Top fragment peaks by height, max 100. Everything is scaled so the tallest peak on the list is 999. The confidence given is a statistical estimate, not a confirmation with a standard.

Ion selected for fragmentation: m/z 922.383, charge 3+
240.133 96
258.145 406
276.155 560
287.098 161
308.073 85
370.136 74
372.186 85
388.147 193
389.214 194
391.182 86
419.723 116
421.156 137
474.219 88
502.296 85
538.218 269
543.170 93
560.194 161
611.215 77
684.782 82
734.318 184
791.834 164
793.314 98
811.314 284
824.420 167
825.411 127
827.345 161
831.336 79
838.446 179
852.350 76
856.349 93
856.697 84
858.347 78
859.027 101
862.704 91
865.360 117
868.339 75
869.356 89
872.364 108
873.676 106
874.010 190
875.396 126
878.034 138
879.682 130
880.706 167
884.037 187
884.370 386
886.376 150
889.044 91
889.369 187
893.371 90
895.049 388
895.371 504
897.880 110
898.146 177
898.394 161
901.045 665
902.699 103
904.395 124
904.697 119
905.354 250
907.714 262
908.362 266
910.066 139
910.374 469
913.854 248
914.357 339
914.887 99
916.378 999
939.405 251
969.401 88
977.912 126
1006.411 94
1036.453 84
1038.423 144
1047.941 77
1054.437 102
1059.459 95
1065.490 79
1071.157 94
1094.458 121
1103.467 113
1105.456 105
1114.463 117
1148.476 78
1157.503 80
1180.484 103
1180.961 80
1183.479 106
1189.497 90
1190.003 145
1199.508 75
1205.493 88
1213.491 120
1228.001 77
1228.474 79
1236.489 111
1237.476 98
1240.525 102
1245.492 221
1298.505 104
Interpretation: DGNTGDIKEEGTLVDEDKGTDM[+15.9949]DEK with a potassium ion in place of a proton (+37.956 Da) (unlocalised)
Assignment confidence: fairly high, 90%
Observed mass: 2764.127 Da
Fragment matches:
mz,ion
276.155,y2
391.182,y3
538.218,y4
811.314,y7
939.405,y8
1054.437,y9
1183.479,y10
1298.505,y11
1103.467,y19^2
1189.497,y21^2
884.037,y24^3
287.098,b3
388.147,b4
560.194,b6
684.782,b13^2
734.318,b14^2
791.834,b15^2
856.349,b16^2
913.854,b17^2
977.912,b18^2
1006.411,b19^2
1114.463,b21^2
1245.492,b23^2
258.145,y2-H2O
474.219,y4-CH4SO
793.314,y7-H2O
1038.423,y18-NH3^2
1094.458,y19-H2O^2
1157.503,y21-CH4SO^2
1180.484,y21-H2O^2
370.136,b4-H2O
543.170,b6-NH3
1237.476,b12-H2O
905.354,b17-NH3^2
969.401,b18-NH3^2
1047.941,b20-H2O^2
1105.456,b21-H2O^2
1236.489,b23-H2O^2
901.045,precursor-CH4SO^3
916.378,precursor-H2O^3
884.370,y24^3 iso1
914.357,b17^2 iso1
1190.003,y21^2 iso1

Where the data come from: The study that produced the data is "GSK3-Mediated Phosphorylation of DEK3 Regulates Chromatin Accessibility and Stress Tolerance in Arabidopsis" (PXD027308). Taxonomy: Arabidopsis thaliana. Recorded for this sample: material: seedling nuclei; time: 10 days old; genotype: DEK3-GFP wild type; treatment: GFP immunoprecipitation; extract: anti-GFP pull-down of cross-linked nuclear extract. Digested with trypsin. Recorded with HCD fragmentation (instrument: Q Exactive).